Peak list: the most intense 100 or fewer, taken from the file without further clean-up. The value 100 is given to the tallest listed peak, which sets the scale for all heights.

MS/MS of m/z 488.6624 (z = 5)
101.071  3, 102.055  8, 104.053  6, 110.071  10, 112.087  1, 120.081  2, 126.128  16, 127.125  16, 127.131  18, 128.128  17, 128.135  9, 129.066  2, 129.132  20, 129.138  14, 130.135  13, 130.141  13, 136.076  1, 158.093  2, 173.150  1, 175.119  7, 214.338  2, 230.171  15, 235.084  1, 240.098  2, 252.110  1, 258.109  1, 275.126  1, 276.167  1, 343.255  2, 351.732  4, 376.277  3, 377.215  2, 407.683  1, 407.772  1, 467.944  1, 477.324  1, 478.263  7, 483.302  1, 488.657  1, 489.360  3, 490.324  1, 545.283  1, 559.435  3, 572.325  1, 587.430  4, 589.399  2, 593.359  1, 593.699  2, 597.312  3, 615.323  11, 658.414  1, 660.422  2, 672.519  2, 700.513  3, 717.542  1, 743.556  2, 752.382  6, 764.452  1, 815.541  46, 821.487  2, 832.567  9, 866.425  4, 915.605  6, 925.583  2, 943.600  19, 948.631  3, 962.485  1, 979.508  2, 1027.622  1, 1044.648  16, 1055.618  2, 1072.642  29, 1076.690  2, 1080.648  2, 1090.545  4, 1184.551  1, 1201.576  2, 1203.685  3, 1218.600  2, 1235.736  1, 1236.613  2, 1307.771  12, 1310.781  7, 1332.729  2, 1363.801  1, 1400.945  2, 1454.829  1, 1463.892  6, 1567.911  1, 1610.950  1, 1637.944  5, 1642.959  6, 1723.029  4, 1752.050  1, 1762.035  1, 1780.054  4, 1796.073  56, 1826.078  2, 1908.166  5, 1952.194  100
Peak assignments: {"101.071": "Imm-Q", "102.055": "Imm-E", "104.053": "Imm-M", "110.071": "Imm-H", "112.087": "Imm-R-NH3", "126.128": "reporter ion", "127.125": "reporter ion", "127.131": "reporter ion", "128.128": "reporter ion", "128.135": "reporter ion", "129.132": "reporter ion", "129.138": "reporter ion", "130.135": "reporter ion", "130.141": "reporter ion", "158.093": "y(1)-NH3", "175.119": "y(1)", "230.171": "tag ion", "276.167": "y(2)", "377.215": "y(3)", "478.263": "y(4)", "545.283": "y(9)-H2O++", "559.435": "a(1)", "587.430": "b(1)", "597.312": "y(5)-H2O", "615.323": "y(5)", "672.519": "a(2)", "700.513": "b(2)", "752.382": "y(6)", "815.541": "b(3)", "866.425": "y(7)", "915.605": "a(4)", "925.583": "b(4)-H2O", "943.600": "b(4)", "962.485": "y(8)-NH3", "979.508": "y(8)", "1044.648": "a(5)", "1055.618": "b(5)-NH3", "1072.642": "b(5)", "1090.545": "y(9)-NH3", "1203.685": "b(6)", "1218.600": "y(10)-H2O", "1236.613": "y(10)", "1332.729": "b(7)"}
Peptide call: (tmt)-K(tmt)LDQEMEQLNHHTTTR
How sure: secure, 99%
Alternative assignments: n/a
Calculated mass: 2438.2742 Da; Bonds covered: 15 of 15; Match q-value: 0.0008; Protein match: DNA repair protein RAD50 (RAD50, Q92878); Location: 520-535; Precursor neutral mass: 2438.276 Da; Order taken from the database: none

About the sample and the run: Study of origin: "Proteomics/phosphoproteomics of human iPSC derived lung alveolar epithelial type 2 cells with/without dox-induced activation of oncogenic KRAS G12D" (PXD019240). The sample was prepared from Homo sapiens. Experimental condition: strain: iPSC line with NKX2-1 GFP and SFTPC tdTomato reporters; material: iPSC-derived alveolar epithelial type 2 cells; genotype: doxycycline-inducible KRAS G12D in AAVS1; extract: whole proteome; tmt mix: doxycycline vs vehicle. enzyme=trypsin. Acquired on Q Exactive HF-X. Fragment peaks have been charge-reduced to 1+ wherever their charge could be determined.